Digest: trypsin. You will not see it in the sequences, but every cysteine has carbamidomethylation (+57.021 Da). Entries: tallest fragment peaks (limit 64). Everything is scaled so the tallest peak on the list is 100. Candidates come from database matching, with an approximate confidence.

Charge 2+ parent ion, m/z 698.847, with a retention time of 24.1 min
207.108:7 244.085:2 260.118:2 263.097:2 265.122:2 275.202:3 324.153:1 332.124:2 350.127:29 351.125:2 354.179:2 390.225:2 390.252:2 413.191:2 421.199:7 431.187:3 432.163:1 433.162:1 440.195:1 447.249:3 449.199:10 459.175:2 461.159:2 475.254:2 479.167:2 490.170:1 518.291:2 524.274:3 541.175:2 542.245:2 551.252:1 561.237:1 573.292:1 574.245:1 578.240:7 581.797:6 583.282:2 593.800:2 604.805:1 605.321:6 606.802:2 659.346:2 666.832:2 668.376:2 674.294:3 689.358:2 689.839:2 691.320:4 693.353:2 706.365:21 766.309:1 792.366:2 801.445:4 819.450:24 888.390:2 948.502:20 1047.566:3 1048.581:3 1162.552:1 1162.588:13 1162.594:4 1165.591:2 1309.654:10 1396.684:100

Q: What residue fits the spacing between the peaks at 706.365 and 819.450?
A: It works out to 113.085, which fits leucine or isoleucine (L/I) (residue mass 113.084).

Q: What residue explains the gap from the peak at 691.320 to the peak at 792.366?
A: Gap of 101.046 observed, consistent with residue mass 101.048 for threonine (T).

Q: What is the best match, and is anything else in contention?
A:
1. SFDVELTSAGDKK (confidence 0.99)

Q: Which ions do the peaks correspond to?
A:
1396.68 p
350.13 b3
819.45 y8
706.37 y7
948.50 y9
1309.65 y12
449.20 b4
578.24 b5
207.11 a2
605.32 y6
581.80 y11++
1162.59 y11
691.32 b6
801.45 y8-H2O
524.27 y10++
447.25 y4
1047.57 y10
275.20 y2
431.19 b4-H2O
792.37 b7
390.23 y3
518.29 y5
332.12 b3-H2O
689.84 p-H2O++
573.29 y11-NH3++

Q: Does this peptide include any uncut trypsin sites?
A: n = 1; after K12.

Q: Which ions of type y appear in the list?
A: y2, y3, y4, y5, y6, y7, y8, y9, y10, y11 and y12.

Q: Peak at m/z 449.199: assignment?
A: m/z 449.199 is assigned as b4, that is, the first 4 residues (SFDV), charge 1+.